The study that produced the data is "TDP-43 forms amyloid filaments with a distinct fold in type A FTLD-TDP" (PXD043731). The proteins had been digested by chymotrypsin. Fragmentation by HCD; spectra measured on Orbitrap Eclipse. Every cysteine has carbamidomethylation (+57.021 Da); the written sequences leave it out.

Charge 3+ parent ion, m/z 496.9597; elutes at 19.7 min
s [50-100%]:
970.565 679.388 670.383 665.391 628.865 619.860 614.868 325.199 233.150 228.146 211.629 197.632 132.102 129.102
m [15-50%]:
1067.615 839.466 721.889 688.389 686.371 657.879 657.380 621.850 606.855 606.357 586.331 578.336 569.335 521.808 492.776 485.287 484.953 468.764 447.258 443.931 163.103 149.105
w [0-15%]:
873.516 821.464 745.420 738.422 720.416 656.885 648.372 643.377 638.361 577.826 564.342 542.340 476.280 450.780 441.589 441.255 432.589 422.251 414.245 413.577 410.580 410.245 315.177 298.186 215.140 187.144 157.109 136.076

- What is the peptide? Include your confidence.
  RAPPPPKRAPSTTL
Estimated probability: 0.99

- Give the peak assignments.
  {"y1": 132.102, "y2": 233.150, "y7": 745.420, "y8": 873.516, "y9": 970.565, "y10": 1067.615, "b2": 228.146, "b3": 325.199, "b3++": 163.103, "b4": 422.251, "b4++": 211.629, "b8++": 450.780, "b11++": 578.336, "b12++": 628.865, "b13++": 679.388, "y2-H2O": 215.140, "y13-H2O++": 657.879, "b11-H2O++": 569.335, "b12-H2O++": 619.860, "b13-H2O++": 670.383}

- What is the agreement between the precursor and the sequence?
  The calculated m/z equals 496.9597; accordingly, the error equals 0.0 ppm.